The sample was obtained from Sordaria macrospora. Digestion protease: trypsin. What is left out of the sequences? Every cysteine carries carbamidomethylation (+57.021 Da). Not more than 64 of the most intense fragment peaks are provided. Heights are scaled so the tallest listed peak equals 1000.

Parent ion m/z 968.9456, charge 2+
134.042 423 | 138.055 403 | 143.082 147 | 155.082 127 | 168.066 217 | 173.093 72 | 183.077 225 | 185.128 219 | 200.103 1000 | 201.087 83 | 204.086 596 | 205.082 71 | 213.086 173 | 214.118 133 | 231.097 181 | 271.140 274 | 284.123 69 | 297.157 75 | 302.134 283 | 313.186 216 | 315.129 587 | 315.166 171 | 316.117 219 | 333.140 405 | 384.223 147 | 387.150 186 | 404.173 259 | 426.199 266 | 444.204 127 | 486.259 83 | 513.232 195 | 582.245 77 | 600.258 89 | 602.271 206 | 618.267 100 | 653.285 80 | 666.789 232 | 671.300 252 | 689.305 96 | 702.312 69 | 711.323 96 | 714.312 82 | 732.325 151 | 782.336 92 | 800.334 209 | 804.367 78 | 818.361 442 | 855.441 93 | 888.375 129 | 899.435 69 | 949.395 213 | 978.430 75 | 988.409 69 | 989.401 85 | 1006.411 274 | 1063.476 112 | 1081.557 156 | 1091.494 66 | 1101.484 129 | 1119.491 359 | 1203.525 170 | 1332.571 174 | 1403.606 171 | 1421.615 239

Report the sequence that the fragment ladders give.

The precursor is at m/z 968.9456, its charge is 2+, and its neutral mass is 1935.877 Da.

Reading the y ions from the C-terminus, with water plus a proton (19.018) as the start:
y ion 205.082: +186.064 = a gap that could be W, or A + D, or E + G
y ion 333.140: +128.058 = Q
y ion 404.173: +71.033 = A
Interval from the last y ion to the full peptide (MH+): 1532.71 = a stretch that the mass alone does not identify

Take a proton (1.007) as the start and read the b series from the N-terminus:
b2 143.082: +142.075 = a gap consistent with A + A
b3 214.118: +71.036 = A
b4 315.166: +101.048 = T
b5 444.204: +129.038 = E
b7 618.267: +174.063 = a gap consistent with S + S
b8 689.305: +71.038 = A
b9 818.361: +129.056 = E
b10 949.395: +131.034 = M
b11 1006.411: +57.016 = G
b12 1119.491: +113.080 = L/I

From b 1119.491, y 404.173 and the neutral mass: 414.23 = a stretch that the mass alone does not identify

These steps get as far as [142.075]ATE[174.063]AEMGL[414.23]AQ[186.064], leaving the gaps open. Leu and Ile weigh the same, so both are written L.

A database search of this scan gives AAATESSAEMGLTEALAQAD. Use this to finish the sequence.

- AA: calculated 142.074, observed 142.075
- SS: calculated 174.064, observed 174.063
- TEAL: calculated 414.211, observed 414.23
- AD: calculated 186.064, observed 186.064
Its calculated mass is 1935.873 Da, and the precursor gives 1935.877.

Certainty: secure, 99%
Explained peaks: 143.082 [b2] | 155.082 [int. AT-H2O] | 173.093 [int. AT] | 183.077 [int. AE-H2O] | 185.128 [int. AL] | 200.103 [int. AQ] | 201.087 [int. AE] | 205.082 [y2] | 213.086 [int. TE-H2O] | 214.118 [b3] | 231.097 [int. TE] | 271.140 [int. AQA] | 284.123 [int. ATE-H2O] | 297.157 [b4-H2O] | 302.134 [int. ATE] | 313.186 [int. LAQ] | 315.129 [y3-H2O] | 315.166 [b4] | 316.117 [y3-NH3] | 333.140 [y3] | 384.223 [int. ALAQ] | 387.150 [y4-NH3] | 404.173 [y4] | 426.199 [b5-H2O] | 444.204 [b5] | 513.232 [b6-H2O] | 600.258 [b7-H2O] | 618.267 [b7] | 671.300 [b8-H2O] | 689.305 [b8] | 800.334 [b9-H2O] | 818.361 [b9] | 949.395 [b10] | 988.409 [b11-H2O] | 1006.411 [b11] | 1091.494 [a12] | 1101.484 [b12-H2O] | 1119.491 [b12]